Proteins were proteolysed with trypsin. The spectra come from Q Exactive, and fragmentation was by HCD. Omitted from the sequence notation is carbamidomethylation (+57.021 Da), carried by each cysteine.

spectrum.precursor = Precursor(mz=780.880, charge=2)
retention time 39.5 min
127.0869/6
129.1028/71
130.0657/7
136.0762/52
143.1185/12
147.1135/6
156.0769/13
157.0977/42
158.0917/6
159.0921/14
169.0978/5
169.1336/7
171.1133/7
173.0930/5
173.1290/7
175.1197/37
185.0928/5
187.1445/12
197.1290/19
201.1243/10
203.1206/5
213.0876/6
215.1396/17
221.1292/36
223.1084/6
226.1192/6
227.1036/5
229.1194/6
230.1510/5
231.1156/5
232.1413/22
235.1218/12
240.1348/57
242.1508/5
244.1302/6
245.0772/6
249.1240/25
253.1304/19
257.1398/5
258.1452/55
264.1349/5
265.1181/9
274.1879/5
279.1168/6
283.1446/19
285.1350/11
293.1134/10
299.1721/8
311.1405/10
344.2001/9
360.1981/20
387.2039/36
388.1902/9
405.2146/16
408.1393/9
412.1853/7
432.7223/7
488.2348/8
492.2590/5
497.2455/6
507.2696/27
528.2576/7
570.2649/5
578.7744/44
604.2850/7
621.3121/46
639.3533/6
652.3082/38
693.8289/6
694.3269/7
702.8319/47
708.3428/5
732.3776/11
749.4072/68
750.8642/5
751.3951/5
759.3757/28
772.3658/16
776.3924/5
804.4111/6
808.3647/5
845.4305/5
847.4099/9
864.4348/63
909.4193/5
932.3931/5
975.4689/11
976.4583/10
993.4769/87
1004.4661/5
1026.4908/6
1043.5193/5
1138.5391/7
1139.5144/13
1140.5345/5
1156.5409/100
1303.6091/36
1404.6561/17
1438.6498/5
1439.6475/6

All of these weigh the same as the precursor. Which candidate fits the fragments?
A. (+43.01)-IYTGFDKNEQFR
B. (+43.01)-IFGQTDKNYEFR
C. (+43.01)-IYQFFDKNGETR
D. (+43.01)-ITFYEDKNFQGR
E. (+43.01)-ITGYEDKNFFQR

D, i.e. (+43.01)-ITFYEDKNFQGR.

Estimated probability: 90%
Assigned peaks: y1 +R at 175.1197, y2 +G at 232.1413, y3 +Q at 360.1981, y4 +F at 507.2696, y5 +N at 621.3121, y6 +K at 749.4072, y7 +D at 864.4348, y7++ at 432.7223, y8 +E at 993.4769, y8++ at 497.2455, y9 +Y at 1156.5409, y9++ at 578.7744, y10 +F at 1303.6091, y10++ at 652.3082, y11 +T at 1404.6561, y11++ at 702.8319, b1 +(+43.01)-I at 157.0977, b2 +T at 258.1452, b3 +F at 405.2146, b11++ at 693.8289, y1-NH3 at 158.0917, y5-NH3 at 604.2850, y6-NH3 at 732.3776, y7-NH3 at 847.4099, y8-H2O at 975.4689, y8-NH3 at 976.4583, y8-H2O++ at 488.2348, y9-H2O at 1138.5391, y9-NH3 at 1139.5144, y9-NH3++ at 570.2649, b2-H2O at 240.1348, b3-H2O at 387.2039, a1 at 129.1028, a2 at 230.1510, precursor-NH3++ at 772.3658, internal TF-CO at 221.1292, internal TF-H2O at 231.1156, internal DK at 244.1302, internal ED at 245.0772, internal TF at 249.1240, internal YE-CO at 265.1181, internal FY-CO at 283.1446, internal YE at 293.1134, internal FY at 311.1405, internal YED at 408.1393, internal TFY at 412.1853, Imm-Y at 136.0762, b11++ M+1 at 694.3269